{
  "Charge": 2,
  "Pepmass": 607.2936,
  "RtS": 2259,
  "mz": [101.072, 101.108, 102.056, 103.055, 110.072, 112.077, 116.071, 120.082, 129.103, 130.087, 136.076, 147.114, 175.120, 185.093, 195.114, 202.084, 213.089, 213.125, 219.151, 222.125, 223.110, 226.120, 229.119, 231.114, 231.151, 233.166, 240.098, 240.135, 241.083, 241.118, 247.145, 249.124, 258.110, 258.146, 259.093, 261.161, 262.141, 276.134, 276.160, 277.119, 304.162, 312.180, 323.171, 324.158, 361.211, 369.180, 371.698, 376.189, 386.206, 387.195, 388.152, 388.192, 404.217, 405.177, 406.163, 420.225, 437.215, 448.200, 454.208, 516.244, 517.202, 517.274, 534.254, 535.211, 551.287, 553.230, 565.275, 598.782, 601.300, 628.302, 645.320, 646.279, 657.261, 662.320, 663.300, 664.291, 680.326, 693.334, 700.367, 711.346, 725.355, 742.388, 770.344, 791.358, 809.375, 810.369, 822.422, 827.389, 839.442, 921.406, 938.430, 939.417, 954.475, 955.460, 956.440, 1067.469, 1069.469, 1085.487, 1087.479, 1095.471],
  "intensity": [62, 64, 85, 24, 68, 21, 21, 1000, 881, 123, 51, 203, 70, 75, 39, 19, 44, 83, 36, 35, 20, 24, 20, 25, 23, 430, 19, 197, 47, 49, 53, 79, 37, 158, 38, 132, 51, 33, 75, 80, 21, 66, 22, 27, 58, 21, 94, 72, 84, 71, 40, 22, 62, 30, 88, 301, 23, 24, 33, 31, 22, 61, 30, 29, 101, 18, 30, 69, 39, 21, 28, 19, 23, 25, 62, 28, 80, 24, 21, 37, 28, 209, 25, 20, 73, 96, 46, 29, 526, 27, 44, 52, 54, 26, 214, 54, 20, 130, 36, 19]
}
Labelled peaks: {"147.114": "y(1) +K", "276.160": "y(2) +E", "404.217": "y(3) +Q", "551.287": "y(4) +F", "680.326": "y(5) +E", "809.375": "y(6) +E", "956.440": "y(7) +F", "1085.487": "y(8) +E", "258.146": "b(2) +KE", "534.254": "b(4) +FE", "663.300": "b(5) +E", "810.369": "b(6) +F", "938.430": "b(7) +Q", "1067.469": "b(8) +E", "129.103": "y(1)-H2O", "130.087": "y(1)-NH3", "386.206": "y(3)-H2O", "662.320": "y(5)-H2O", "791.358": "y(6)-H2O", "939.417": "y(7)-NH3", "240.135": "b(2)-H2O", "241.118": "b(2)-NH3", "388.192": "b(3)-NH3", "516.244": "b(4)-H2O", "646.279": "b(5)-NH3", "921.406": "b(7)-NH3", "101.108": "a(1)", "598.782": "prec-NH3 2+", "388.152": "int. EFE-H2O", "405.177": "int. EFQ", "406.163": "int. EFE", "553.230": "int. FEEF", "101.072": "immonium Q", "102.056": "immonium E", "120.082": "immonium F"}
Plausible peptides:
* KEFEEFQEK, probability 0.99
PTMs: none
Explained intensity: 53%
Source protein: Large ribosomal subunit protein uL23m (MRP20, A0A1D8PCJ1)
Protein's organism: Candida albicans
Probably co-isolated: FLDPPQNQQK, charge 2, m/z 607.82; its peaks: b(2) 261.161, b(3) 376.189, y(4) 517.274, y(6) 742.388, y(7) 839.442, y(8) 954.475

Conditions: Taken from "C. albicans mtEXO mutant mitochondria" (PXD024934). The analysed material came from Candida albicans. The sample: material: isolated mitochondria; extract: FASP trypsin digest. The protease used was trypsin. Fragment spectra were generated by HCD and measured on LTQ Orbitrap Elite.